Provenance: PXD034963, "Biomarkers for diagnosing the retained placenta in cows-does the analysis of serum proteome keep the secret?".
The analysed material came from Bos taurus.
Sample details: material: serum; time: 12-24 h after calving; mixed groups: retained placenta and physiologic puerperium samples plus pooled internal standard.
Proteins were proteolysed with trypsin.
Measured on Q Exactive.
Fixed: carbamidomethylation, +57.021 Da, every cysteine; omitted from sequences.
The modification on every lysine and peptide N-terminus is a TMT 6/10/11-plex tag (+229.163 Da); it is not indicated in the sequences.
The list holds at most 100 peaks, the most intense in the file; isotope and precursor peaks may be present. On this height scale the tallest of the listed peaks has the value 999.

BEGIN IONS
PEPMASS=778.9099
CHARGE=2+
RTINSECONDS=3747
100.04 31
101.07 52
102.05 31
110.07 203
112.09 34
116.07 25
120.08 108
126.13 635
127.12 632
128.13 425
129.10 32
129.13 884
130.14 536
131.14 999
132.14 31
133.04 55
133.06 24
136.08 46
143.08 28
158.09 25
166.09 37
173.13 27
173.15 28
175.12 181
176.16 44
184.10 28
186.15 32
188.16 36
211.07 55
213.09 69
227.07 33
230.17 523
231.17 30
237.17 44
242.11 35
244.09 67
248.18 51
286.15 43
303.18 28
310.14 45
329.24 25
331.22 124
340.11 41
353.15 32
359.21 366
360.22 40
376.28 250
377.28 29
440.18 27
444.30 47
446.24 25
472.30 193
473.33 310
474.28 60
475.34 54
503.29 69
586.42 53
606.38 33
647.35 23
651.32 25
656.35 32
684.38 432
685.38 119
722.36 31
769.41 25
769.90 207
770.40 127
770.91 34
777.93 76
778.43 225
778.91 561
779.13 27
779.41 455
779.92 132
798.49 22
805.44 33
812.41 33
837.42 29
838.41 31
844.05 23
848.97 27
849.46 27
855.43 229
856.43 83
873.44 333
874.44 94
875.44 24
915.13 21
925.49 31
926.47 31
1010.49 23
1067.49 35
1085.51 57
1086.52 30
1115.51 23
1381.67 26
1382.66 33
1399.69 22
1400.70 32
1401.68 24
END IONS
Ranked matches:
- ELPDP(ox)QESIQR (prob. 75%)
- another sequence or form (prob. 25%)
Neutral mass: 1555.805 Da
Identified fragments: 101.07 = imm Q; 102.05 = imm E; 112.09 = imm R-NH3; 126.13 = reporter ion; 127.12 = reporter ion; 128.13 = reporter ion; 129.13 = reporter ion; 130.14 = reporter ion; 131.14 = reporter ion; 132.14 = reporter ion isotope; 158.09 = y1-NH3; 175.12 = y1; 230.17 = intact tag; 231.17 = intact tag isotope; 286.15 = y2-NH3; 303.18 = y2; 331.22 = a1; 359.21 = b1; 360.22 = b1 isotope; 444.30 = a2; 472.30 = b2; 503.29 = y4; 684.38 = b4; 685.38 = b4 isotope; 769.90 = prec-H2O++; 770.40 = prec-H2O++ isotope; 770.91 = prec-H2O++ 2nd isotope; 778.91 = prec++; 779.41 = prec++ isotope; 779.92 = prec++ 2nd isotope; 855.43 = y7-H2O; 856.43 = y7-H2O isotope; 873.44 = y7; 874.44 = y7 isotope; 925.49 = b6; 1085.51 = y9; 1086.52 = y9 isotope